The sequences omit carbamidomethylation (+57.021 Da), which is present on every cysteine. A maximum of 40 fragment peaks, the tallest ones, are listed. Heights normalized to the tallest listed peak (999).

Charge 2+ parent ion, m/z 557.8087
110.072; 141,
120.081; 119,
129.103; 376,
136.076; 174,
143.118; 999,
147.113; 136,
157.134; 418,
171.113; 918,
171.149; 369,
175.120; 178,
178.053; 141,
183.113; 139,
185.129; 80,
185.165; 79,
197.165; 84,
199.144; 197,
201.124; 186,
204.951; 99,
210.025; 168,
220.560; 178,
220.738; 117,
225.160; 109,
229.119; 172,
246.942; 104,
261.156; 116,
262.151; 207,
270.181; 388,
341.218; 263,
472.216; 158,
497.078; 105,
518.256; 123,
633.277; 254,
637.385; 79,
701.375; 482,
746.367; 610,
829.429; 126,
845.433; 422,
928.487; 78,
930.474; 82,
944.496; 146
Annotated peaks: y1 +K = 147.113; y2 +N = 261.156; y4 +EQ = 518.256; y5 +D = 633.277; y6 +L = 746.367; y7 +V = 845.433; y8 +V = 944.496; b2 +AV = 171.113; b3 +V = 270.181; y1-H2O = 129.103; a2 = 143.118; VV-CO internal = 171.149; VV internal = 199.144; LD-CO internal = 201.124; LD internal = 229.119
Top hit: AVVVLDEQNK 99%
Modifications: none
Mass error: -0.1 ppm
Explained intensity: 58%
Backbone bonds with an ion: 7 of 9

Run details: The protease used was trypsin. Measured on Orbitrap Fusion. Note that fragments of known charge are reported as if singly charged.